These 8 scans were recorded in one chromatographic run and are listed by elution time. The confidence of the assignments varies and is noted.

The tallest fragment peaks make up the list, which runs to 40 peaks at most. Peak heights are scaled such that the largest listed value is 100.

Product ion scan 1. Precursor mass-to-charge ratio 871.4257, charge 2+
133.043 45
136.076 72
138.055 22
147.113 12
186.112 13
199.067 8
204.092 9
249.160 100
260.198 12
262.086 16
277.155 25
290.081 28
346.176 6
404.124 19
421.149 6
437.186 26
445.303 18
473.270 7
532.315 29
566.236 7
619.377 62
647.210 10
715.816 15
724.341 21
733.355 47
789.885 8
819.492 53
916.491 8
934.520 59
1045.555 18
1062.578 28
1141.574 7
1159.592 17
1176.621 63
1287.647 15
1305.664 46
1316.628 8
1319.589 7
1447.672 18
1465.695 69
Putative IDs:
  YIC[Carbamidomethyl]ENQDSISSK[Carbamidomethyl]LK, 70%
Measured neutral mass: 1740.837 Da
Peak identities:
147.113 → y1
260.198 → y2
619.377 → y5
819.492 → y7
934.520 → y8
1062.578 → y9
1176.621 → y10
1305.664 → y11
1465.695 → y12
733.355 → y12++
277.155 → b2
437.186 → b3
1045.555 → y9-NH3
1159.592 → y10-NH3
1287.647 → y11-H2O
1447.672 → y12-H2O
724.341 → y12-H2O++
249.160 → a2
262.086 → int(C[Carbamidomethyl]E-CO)
290.081 → int(C[Carbamidomethyl]E)
404.124 → int(C[Carbamidomethyl]EN)
473.270 → int(ISSK[Carbamidomethyl])
133.043 → imm(C(cam))
136.076 → imm(Y)

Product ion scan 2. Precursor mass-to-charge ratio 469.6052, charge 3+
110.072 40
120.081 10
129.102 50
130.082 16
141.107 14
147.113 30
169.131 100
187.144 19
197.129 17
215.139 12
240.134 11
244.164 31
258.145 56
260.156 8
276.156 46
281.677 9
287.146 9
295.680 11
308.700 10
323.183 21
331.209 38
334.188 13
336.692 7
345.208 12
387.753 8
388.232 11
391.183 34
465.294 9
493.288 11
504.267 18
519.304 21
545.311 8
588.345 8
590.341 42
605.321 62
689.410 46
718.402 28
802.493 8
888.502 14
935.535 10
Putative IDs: unidentified
Measured neutral mass: 1405.794 Da

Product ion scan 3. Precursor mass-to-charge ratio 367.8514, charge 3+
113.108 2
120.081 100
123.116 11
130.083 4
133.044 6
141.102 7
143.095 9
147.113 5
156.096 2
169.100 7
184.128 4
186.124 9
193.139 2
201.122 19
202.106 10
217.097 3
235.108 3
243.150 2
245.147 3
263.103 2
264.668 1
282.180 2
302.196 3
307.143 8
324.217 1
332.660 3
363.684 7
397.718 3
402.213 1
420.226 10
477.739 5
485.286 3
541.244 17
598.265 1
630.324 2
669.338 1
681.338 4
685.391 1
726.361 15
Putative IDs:
  FDIK[Carbamidomethyl]SFC[Carbamidomethyl]K, 75%
Measured neutral mass: 1100.532 Da
Peak identities:
147.113 → y1
307.143 → y2
541.244 → y4
726.361 → y5
363.684 → y5++
420.226 → y6++
477.739 → y7++
263.103 → b2
630.324 → b5-H2O
235.108 → a2
120.081 → imm(F)
133.044 → imm(C(cam))

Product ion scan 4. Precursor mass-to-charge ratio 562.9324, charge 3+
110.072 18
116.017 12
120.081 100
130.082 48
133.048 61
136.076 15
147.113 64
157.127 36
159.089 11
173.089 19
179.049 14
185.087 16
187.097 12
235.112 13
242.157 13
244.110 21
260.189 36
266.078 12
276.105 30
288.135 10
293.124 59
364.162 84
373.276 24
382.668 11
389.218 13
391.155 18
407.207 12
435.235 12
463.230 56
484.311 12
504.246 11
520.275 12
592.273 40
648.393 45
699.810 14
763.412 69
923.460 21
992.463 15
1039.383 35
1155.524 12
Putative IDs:
  [Delta:H(2)C(2)]-EHAVEGDC[Carbamidomethyl]DFQLLK, 90%
Monoisotopic mass: 1685.7719 Da; Taxon: Homo sapiens; Measured neutral mass: 1685.775 Da; Order taken from the database: E1-H2, G6-D7, C8-D9, F10-L13
Peak identities:
147.113 → y1
923.460 → y7
293.124 → b2
364.162 → b3
463.230 → b4
592.273 → b5
382.668 → b7++
1039.383 → b9
484.311 → y4-NH3
435.235 → a4
389.218 → int(FQL)
504.246 → int(DFQL)
110.072 → imm(H)
120.081 → imm(F)

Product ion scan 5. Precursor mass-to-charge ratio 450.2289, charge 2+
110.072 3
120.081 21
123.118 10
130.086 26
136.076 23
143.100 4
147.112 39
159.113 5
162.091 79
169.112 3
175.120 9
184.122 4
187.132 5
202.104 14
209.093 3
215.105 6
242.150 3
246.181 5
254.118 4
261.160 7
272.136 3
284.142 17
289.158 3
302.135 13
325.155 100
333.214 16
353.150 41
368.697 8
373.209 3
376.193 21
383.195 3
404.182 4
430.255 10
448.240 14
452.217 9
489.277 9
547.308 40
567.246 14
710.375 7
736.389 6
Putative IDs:
  [Delta:H(2)C(2)]-YYVDSVK, 75%
Measured neutral mass: 898.443 Da
Peak identities:
147.112 → y1
246.181 → y2
333.214 → y3
448.240 → y4
547.308 → y5
710.375 → y6
353.150 → b2
452.217 → b3
567.246 → b4
130.086 → y1-NH3
162.091 → a1
325.155 → a2
215.105 → int(VD)
302.135 → int(VDS)
136.076 → imm(Y)

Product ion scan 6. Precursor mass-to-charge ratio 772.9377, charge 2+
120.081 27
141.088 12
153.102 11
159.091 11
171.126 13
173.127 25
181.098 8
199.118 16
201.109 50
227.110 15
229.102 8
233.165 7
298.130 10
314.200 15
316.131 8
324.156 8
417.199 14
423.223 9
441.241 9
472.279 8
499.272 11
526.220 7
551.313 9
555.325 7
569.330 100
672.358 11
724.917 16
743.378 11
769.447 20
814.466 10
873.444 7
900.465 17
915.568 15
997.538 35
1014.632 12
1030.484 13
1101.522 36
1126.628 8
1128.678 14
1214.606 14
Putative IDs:
  SILFLGK[Carbamidomethyl]VVNPTEA, 35%
Measured neutral mass: 1543.861 Da
Peak identities:
417.199 → y4
915.568 → b8
1014.632 → b9
1128.678 → b10
173.127 → a2
120.081 → imm(F)

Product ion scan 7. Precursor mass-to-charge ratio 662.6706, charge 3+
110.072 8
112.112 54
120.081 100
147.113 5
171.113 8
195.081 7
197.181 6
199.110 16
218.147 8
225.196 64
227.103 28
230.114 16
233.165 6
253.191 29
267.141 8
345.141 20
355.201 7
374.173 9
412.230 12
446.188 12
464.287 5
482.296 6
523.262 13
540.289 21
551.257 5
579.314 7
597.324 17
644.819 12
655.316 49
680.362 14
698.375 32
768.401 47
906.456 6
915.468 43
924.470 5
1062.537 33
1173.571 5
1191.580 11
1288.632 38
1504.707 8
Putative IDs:
  [Delta:H(2)C(2)]-ILTQDTPEFFIDQGHAK, 90%
Monoisotopic mass: 1984.9894 Da; Taxon: Homo sapiens; Measured neutral mass: 1984.990 Da; Order taken from the database: I1-L2, T3-Q4, G14-A16
Peak identities:
147.113 → y1
412.230 → y4
540.289 → y5
655.316 → y6
768.401 → y7
915.468 → y8
1062.537 → y9
1191.580 → y10
1288.632 → y11
644.819 → y11++
1504.707 → y13
253.191 → b2
482.296 → b4
597.324 → b5
698.375 → b6
924.470 → b8
523.262 → y5-NH3
1173.571 → y10-H2O
464.287 → b4-H2O
579.314 → b5-H2O
680.362 → b6-H2O
906.456 → b8-H2O
112.112 → a1
225.196 → a2
227.103 → int(PE)
230.114 → int(TQ)
345.141 → int(TQD)
374.173 → int(PEF)
446.188 → int(TQDT)
110.072 → imm(H)
120.081 → imm(F)

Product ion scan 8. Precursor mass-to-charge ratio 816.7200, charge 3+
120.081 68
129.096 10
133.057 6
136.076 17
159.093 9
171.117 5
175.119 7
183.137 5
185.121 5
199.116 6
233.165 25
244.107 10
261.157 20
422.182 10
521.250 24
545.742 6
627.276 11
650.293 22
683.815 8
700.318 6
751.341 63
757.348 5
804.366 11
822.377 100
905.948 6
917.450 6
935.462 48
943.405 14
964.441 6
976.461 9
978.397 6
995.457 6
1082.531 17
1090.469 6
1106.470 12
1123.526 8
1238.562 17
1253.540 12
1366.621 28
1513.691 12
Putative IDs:
  IFYPH[Carbamidomethyl]NFFDQFLATEVC[Carbamidomethyl]SR, 70%
Measured neutral mass: 2447.138 Da
Peak identities:
175.119 → y1
422.182 → y3
521.250 → y4
650.293 → y5
751.341 → y6
822.377 → y7
935.462 → y8
1082.531 → y9
261.157 → b2
976.461 → b7
1123.526 → b8
1238.562 → b9
1366.621 → b10
683.815 → b10++
1513.691 → b11
757.348 → b11++
804.366 → y7-H2O
917.450 → y8-H2O
233.165 → a2
700.318 → int(PH[Carbamidomethyl]NFF)
120.081 → imm(F)
136.076 → imm(Y)

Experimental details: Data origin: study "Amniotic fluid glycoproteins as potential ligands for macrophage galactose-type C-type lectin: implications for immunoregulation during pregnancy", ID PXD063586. Sample: Homo sapiens. The study tests whether human amniotic fluid glycoproteins bind the macrophage galactose-type C-type lectin (MGL, CLEC10A), a possible immunoregulatory route during pregnancy. Amniotic fluid proteins were isolated by MGL pull-down and by the GalNAc-binding lectins WFL and VVL, and identified by LC-MS/MS. MGL-isolated proteins were also separated by gel into fractions. Enzyme used for proteolysis: trypsin. Tandem mass spectra were obtained on Orbitrap Exploris 480.